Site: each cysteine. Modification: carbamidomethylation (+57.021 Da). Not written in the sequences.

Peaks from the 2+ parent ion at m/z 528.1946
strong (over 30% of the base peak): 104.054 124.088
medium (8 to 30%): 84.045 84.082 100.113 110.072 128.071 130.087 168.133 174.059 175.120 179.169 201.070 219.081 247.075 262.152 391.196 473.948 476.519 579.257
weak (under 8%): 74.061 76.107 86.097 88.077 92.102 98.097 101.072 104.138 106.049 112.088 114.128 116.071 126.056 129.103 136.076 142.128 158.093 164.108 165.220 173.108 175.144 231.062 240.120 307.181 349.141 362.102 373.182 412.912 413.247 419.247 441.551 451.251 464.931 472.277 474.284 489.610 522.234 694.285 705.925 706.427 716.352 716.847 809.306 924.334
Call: MDDDGMESR
Est. probability: 99%
Close rivals: none close
Chemical formula: C38H62N12O19S2; Bond coverage: 8 of 8; Taxon: Homo sapiens
Annotation:
175.120 y1 +R
262.152 y2 +S
391.196 y3 +E
522.234 y4 +M
579.257 y5 +G
694.285 y6 +D
809.306 y7 +D
924.334 y8 +D
247.075 b2 +MD
362.102 b3 +D
158.093 y1-NH3
373.182 y3-H2O
219.081 a2
231.062 int(DD)
84.045 Imm-E-H2O
104.054 Imm-M
112.088 Imm-R-NH3

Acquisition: This sample is of Homo sapiens origin. Fragmentation | HCD.